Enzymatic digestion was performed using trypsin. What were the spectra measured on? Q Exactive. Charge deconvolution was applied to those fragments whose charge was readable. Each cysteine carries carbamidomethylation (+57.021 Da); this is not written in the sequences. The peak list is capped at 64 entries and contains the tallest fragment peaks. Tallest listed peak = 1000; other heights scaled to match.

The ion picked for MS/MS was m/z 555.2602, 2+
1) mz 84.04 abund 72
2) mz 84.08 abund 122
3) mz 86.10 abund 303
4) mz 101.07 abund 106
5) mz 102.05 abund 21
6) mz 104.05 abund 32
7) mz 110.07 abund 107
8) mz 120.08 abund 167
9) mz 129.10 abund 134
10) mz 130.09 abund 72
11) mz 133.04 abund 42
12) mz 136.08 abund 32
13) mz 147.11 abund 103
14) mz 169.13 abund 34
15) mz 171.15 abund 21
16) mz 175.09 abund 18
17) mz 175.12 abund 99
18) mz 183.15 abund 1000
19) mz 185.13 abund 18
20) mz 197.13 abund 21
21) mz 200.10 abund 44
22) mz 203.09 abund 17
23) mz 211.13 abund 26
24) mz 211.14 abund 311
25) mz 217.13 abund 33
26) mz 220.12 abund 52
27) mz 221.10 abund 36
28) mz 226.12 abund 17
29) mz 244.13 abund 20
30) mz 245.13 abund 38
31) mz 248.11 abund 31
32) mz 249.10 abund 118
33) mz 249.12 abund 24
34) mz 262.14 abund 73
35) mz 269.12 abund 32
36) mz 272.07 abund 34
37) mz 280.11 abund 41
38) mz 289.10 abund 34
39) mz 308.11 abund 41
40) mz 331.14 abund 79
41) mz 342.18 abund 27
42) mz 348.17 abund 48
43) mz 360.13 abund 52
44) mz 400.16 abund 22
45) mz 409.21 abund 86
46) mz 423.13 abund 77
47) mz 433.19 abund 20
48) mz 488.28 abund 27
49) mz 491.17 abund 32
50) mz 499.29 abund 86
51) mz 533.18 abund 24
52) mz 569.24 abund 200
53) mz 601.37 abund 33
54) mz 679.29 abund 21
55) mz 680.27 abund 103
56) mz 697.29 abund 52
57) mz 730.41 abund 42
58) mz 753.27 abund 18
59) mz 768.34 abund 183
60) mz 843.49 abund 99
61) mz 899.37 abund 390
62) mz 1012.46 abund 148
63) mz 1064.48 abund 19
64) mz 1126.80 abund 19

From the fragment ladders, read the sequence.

Since the precursor at m/z 555.2602 has charge 2+, its neutral mass is 1108.506 Da.

y series | from C-terminus | start H2O + H+ (19.018):
y1 147.11: +128.09 = K
y2 262.14: +115.03 = D
y3 409.21: +147.07 = F
y4 569.24: +160.03 = C(+57.02)
y5 697.29: +128.05 = Q
y6 768.34: +71.05 = A
y7 899.37: +131.03 = M
y8 1012.46: +113.09 = L/I
Last y ion to whole peptide (MH+): 97.05 = P

b ladder, starting at 1.007 for a proton, read from the N-terminus:
b2 211.14: +210.13 = a gap that fits L/I + P (order open)
b3 342.18: +131.04 = M

The match is the peptide PIMAQCFDK. Its calculated mass is 1108.505 Da. Note that the steps do not separate L from I.

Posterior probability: 99%
Ion assignments: y1 +K = 147.11 | y2 +D = 262.14 | y3 +F = 409.21 | y4 +C = 569.24 | y5 +Q = 697.29 | y6 +A = 768.34 | y7 +M = 899.37 | y8 +I = 1012.46 | b2 +PI = 211.14 | b3 +M = 342.18 | y1-18 = 129.10 | y1-17 = 130.09 | y2-18 = 244.13 | y5-18 = 679.29 | y5-17 = 680.27 | a2 = 183.15 | internal-MA-28 = 175.09 | internal-AQ = 200.10 | internal-MA = 203.09 | internal-IM = 245.13 | internal-CF-28 = 280.11 | internal-QC = 289.10 | internal-CF = 308.11 | internal-MAQ = 331.14 | internal-AQC = 360.13 | internal-CFD = 423.13 | internal-MAQC = 491.17 | Imm-Q-17 = 84.04 | Imm-K-17 = 84.08 | Imm-L/I = 86.10 | Imm-Q = 101.07 | Imm-M = 104.05 | Imm-F = 120.08 | Imm-C(cam) = 133.04